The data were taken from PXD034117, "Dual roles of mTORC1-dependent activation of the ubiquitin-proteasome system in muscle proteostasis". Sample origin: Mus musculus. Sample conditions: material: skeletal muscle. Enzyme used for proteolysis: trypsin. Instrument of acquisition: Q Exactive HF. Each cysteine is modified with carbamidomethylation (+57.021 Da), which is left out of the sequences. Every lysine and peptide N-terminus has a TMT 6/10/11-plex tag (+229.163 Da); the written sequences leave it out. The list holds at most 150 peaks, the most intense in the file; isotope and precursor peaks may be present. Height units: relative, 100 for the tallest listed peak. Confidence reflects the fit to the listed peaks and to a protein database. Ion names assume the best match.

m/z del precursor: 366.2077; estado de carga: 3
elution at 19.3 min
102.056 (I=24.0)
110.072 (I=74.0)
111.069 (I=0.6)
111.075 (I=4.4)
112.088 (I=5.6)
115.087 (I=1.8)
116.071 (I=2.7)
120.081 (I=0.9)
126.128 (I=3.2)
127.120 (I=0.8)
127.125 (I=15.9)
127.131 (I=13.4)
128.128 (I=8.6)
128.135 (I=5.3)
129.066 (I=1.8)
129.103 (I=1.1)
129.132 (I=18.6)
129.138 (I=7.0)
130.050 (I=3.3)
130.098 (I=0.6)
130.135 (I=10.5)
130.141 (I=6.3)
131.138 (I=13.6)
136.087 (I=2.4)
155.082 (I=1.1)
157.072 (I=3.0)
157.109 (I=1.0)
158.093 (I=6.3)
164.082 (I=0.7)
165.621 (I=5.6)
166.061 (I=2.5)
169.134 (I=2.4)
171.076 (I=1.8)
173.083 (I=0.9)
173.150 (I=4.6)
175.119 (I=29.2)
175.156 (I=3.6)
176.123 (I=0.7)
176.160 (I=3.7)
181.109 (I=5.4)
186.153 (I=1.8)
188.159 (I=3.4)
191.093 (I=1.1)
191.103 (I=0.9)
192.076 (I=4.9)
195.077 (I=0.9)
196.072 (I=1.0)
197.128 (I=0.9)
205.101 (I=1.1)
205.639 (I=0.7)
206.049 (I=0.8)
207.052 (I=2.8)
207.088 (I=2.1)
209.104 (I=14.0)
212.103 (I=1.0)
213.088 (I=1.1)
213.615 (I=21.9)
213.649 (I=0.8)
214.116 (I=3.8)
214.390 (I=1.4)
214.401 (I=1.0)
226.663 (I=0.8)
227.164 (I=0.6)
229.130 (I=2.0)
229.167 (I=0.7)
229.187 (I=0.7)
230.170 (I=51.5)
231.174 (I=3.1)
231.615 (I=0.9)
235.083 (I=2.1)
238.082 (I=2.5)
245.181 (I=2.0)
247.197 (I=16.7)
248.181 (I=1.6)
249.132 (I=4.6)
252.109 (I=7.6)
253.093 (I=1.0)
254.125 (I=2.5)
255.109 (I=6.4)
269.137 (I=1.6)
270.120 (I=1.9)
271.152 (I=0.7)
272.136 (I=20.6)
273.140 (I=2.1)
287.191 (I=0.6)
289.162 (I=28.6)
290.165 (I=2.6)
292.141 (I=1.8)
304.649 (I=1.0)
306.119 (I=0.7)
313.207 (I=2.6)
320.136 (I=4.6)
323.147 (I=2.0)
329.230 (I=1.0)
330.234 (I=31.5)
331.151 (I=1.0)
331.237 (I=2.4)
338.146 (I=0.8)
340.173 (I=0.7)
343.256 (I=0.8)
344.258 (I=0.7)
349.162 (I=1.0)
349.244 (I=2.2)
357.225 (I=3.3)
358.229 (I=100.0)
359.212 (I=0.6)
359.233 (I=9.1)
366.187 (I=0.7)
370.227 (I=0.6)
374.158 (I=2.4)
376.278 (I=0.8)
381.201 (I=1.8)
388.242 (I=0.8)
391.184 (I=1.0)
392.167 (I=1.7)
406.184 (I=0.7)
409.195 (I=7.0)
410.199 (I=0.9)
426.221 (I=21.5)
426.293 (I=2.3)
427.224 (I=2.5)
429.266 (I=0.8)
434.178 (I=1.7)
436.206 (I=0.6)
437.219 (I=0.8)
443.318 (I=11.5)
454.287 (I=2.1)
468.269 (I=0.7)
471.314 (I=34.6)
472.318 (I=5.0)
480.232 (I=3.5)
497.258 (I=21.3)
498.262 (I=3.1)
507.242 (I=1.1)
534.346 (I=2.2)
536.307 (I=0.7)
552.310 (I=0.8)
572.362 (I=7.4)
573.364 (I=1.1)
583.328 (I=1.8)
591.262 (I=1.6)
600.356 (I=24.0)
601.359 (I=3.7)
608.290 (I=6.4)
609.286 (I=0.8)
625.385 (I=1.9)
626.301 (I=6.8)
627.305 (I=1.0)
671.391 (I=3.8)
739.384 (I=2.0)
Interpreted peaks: 175.119 is y1 +R, 289.162 is y2 +N, 426.221 is y3 +H, 213.615 is y3 2+, 497.258 is y4 +A, 249.132 is y4 2+, 626.301 is y5 +E, 739.384 is y6 +L, 358.229 is b1 +Q, 471.314 is b2 +L, 600.356 is b3 +E, 671.391 is b4 +A, 157.109 is y1-H2O, 158.093 is y1-NH3, 271.152 is y2-H2O, 272.136 is y2-NH3, 409.195 is y3-NH3, 205.101 is y3-NH3 2+, 480.232 is y4-NH3, 608.290 is y5-H2O, 304.649 is y5-H2O 2+, 454.287 is b2-NH3, 583.328 is b3-NH3, 330.234 is a1, 443.318 is a2, 572.362 is a3, 181.109 is int AH-CO, 209.104 is int AH, 252.109 is int HN, 320.136 is int EAH-H2O, 323.147 is int AHN, 338.146 is int EAH, 102.056 is immonium E, 110.072 is immonium H, 112.088 is immonium R-NH3, 230.170 is intact tag, 126.128 is reporter ion, 127.120 is reporter ion, 127.125 is reporter ion, 127.131 is reporter ion, 128.128 is reporter ion, 128.135 is reporter ion, 129.132 is reporter ion, 129.138 is reporter ion, 130.135 is reporter ion, 130.141 is reporter ion, 131.138 is reporter ion, 111.075 is immonium H M+1, 176.123 is y1 M+1, 214.116 is y3 2+ M+1, 231.174 is intact tag M+1, 273.140 is y2-NH3 M+1, 290.165 is y2 M+1, 331.237 is a1 M+1, 359.233 is b1 M+1, 410.199 is y3-NH3 M+1, 427.224 is y3 M+1, 472.318 is b2 M+1, 498.262 is y4 M+1, 573.364 is a3 M+1, 601.359 is b3 M+1, 627.305 is y5 M+1
Candidate: QLEAHNR, probability 0.99
PTMs: only the fixed ones; Calculated mass: 1095.5988 Da; Explained intensity: 82%; Source protein: Neurofilament heavy polypeptide (Nefh, P19246); Precursor neutral mass: 1095.601 Da; Order not shown by the fragments: none